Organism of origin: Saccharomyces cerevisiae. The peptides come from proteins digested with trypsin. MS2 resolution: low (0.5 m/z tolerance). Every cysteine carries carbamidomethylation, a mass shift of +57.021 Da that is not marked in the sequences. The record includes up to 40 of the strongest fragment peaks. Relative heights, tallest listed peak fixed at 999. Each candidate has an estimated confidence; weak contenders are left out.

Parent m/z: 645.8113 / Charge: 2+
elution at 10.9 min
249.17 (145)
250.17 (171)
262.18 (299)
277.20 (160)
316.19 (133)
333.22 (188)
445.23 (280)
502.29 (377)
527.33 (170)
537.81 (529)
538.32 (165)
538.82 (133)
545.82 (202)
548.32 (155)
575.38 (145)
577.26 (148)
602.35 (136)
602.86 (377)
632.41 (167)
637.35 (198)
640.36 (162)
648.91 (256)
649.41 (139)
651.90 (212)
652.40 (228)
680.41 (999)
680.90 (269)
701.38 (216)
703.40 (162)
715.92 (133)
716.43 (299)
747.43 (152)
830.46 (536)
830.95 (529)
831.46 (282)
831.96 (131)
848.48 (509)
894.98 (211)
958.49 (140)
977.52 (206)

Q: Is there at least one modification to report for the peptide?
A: No.

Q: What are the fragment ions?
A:
- y2 +DK, 262.18
- y3 +A, 333.22
- y6 +LEQ, 703.40
- y7 +K, 831.46
- y9++ +GD, 502.29
- y10++ +A, 537.81
- y11++ +E, 602.35
- b7, 701.38
- b8 +E, 830.46
- b9 +Q, 958.49
- y3-NH3, 316.19

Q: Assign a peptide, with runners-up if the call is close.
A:
1. SEAGDKLEQADK (high)

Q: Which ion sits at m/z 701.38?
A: The signal at m/z 701.38 corresponds to b7, namely the first 7 residues (SEAGDKL), charge 1+.

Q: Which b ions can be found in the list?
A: b7, b8 and b9.

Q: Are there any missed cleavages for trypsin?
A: Missed after K6; count 1.